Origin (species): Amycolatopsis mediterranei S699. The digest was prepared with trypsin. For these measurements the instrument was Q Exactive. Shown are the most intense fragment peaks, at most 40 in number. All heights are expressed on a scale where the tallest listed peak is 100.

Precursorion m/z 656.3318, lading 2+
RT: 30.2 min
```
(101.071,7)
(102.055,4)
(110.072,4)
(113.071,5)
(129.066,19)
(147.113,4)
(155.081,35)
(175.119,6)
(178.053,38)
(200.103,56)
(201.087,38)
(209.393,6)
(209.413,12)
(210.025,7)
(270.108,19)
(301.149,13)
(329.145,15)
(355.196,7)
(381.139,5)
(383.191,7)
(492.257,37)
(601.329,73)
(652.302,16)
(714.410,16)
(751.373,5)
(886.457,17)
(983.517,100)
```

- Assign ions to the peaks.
  a2 101.071, immonium E 102.055, b2 129.066, y1 147.113, internal PG 155.081, b3 200.103, internal AE 201.087, internal PGD 270.108, a4 301.149, b4 329.145, internal PGDL 383.191, y11²⁺ 492.257, y7 601.329, y8 714.410, y10 886.457, y11 983.517

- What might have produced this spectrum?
  GAAEPGDLPGTGAAK, very high